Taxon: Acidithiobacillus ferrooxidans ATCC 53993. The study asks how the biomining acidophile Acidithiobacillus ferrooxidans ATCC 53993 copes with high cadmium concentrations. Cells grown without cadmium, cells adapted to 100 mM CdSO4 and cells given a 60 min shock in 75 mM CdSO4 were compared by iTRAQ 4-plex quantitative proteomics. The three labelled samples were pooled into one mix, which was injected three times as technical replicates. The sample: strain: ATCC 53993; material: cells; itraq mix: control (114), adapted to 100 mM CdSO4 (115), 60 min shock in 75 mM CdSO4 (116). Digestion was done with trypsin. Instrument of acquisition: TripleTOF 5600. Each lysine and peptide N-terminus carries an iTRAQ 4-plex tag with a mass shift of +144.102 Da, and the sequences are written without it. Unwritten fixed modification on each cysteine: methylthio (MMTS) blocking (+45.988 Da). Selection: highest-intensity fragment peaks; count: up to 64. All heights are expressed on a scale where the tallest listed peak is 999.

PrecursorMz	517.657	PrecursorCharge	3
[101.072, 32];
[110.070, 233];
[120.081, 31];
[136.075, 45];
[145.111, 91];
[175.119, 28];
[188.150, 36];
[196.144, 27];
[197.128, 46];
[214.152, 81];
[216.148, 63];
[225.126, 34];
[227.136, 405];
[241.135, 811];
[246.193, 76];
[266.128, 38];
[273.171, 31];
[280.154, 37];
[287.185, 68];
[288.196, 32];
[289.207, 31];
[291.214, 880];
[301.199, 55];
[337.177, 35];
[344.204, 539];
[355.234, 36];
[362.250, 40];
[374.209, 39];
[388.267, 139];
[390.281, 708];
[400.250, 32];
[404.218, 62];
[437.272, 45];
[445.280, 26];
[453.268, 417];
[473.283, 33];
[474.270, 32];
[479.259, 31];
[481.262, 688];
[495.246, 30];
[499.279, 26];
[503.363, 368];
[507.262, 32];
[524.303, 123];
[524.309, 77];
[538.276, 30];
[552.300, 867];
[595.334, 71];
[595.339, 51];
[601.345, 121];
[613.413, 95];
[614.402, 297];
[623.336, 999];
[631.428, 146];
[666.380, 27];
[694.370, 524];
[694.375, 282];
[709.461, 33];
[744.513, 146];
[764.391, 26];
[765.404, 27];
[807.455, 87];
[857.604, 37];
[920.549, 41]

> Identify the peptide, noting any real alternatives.
1. AAGHAAAILQIVK	very high, 99%

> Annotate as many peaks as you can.
b6 = 623.336 | y1 = 291.214 | b5 = 552.300 | b4(2+) = 241.135 | y2 = 390.281 | b4 = 481.262 | b3 = 344.204 | a4 = 453.268 | y3 = 503.363 | y4-NH3 = 614.402 | b7 = 694.375 | imm H = 110.070 | y4 = 631.428 | y5 = 744.513 | a5 = 524.303 | y4-H2O = 613.413 | cleaved tag = 145.111 | b8 = 807.455 | b2 = 287.185 | b1 = 216.148 | a6 = 595.339 | b9 = 920.549 | y6 = 857.604 | a1 = 188.150 | ILQ internal = 355.234 | imm Q = 101.072 | a7 = 666.380

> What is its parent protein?
thioredoxin-dependent peroxiredoxin (DN052_01060, A0A2W1KH24), residues 144 to 156.

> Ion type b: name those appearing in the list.
b1, b2, b3, b4, b5, b6, b7, b8 and b9.